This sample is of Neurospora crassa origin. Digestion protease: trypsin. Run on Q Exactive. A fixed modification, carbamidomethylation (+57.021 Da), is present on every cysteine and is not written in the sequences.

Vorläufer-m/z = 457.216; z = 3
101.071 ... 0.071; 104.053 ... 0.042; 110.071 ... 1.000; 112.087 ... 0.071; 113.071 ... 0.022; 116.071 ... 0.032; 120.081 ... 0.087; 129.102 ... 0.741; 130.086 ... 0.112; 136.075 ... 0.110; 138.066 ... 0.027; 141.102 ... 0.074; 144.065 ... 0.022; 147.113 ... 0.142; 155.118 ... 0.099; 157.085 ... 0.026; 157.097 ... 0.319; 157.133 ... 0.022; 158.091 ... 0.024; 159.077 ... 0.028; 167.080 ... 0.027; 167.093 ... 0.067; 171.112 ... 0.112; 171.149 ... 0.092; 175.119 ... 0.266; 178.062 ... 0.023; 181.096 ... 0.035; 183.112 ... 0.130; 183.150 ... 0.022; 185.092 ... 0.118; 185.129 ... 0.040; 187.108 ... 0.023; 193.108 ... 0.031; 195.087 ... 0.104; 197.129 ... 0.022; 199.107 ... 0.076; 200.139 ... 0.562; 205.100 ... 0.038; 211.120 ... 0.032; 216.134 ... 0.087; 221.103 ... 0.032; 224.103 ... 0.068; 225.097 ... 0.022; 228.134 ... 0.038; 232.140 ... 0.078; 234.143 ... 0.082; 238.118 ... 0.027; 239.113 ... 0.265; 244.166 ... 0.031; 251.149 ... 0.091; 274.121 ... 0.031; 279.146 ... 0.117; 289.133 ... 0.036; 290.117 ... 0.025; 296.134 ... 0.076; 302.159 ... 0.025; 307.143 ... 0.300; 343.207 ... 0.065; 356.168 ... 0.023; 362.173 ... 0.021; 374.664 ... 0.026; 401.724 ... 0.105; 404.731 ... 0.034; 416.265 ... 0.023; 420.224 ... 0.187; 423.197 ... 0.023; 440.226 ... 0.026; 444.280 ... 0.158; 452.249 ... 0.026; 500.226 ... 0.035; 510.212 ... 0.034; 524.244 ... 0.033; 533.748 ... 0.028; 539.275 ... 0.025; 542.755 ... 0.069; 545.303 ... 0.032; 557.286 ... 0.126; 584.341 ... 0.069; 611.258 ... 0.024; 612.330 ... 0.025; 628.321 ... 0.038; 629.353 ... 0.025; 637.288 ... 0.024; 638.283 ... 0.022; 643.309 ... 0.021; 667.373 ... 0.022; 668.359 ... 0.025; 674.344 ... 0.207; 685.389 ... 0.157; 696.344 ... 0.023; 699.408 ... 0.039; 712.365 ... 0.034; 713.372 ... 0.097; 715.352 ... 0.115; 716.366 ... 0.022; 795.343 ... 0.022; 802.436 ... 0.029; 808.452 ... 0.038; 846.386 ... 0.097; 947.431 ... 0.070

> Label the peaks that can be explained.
{"147.113": "y1", "307.143": "y2", "420.224": "y3", "557.286": "y4", "279.146": "y4^2", "628.321": "y5", "715.352": "y6", "846.386": "y7", "947.431": "y8", "542.755": "y9^2", "362.173": "y9^3", "185.092": "b2", "423.197": "b4", "524.244": "b5", "129.102": "y1-18", "130.086": "y1-17", "289.133": "y2-18", "290.117": "y2-17", "539.275": "y4-18", "533.748": "y9-18^2", "167.080": "b2-18", "795.343": "b8-18", "157.097": "a2", "296.134": "int SAH", "104.053": "immonium M", "110.071": "immonium H"}

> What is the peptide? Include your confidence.
SPTHTMSAHLCK
Probability: 99%